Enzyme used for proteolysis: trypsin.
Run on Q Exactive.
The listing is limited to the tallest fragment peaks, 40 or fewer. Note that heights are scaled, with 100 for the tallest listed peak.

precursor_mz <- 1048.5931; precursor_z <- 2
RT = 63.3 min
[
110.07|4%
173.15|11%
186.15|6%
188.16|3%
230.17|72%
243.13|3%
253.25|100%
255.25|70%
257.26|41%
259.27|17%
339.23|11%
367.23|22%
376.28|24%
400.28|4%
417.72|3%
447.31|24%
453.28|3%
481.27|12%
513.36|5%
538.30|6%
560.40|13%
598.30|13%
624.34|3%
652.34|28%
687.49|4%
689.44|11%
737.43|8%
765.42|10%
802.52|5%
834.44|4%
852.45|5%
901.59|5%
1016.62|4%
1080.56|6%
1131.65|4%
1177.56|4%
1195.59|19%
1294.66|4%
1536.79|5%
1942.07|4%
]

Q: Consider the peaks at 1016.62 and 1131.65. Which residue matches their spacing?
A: The residue matching the gap of 115.03 is aspartate (D), residue mass 115.03.

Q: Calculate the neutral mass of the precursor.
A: 2095.172 Da, which is the difference m/z − 1.00728 multiplied by 2.

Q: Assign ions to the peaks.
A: intact tag at 230.17, b4+ at 652.34, y1+ at 376.28, y2+ at 447.31, b1+ at 367.23, b9+ at 1195.59, y3+ at 560.40, b9++ at 598.30, b2+ at 481.27, y4+ at 689.44, a1+ at 339.23, b5+ at 765.42, a5+ at 737.43, b3+ at 538.30, b8+ at 1080.56, y5+ at 802.52, b12+ at 1536.79, y6+ at 901.59, b6+ at 852.45, b10+ at 1294.66, y8+ at 1131.65, b6-H2O+ at 834.44, imm(H) at 110.07, y7+ at 1016.62, internal-IE at 243.13, a4+ at 624.34, a2+ at 453.28

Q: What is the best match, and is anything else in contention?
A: (tmt)-HNGNISLDDVIEIAK(tmt), very strong, 99%

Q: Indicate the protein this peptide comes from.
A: 60S ribosomal protein L12-3 (KIW84_057711, A0A9D4VX85, Pisum sativum), residues 101 to 115 (not unique: other genes encoding it, 3).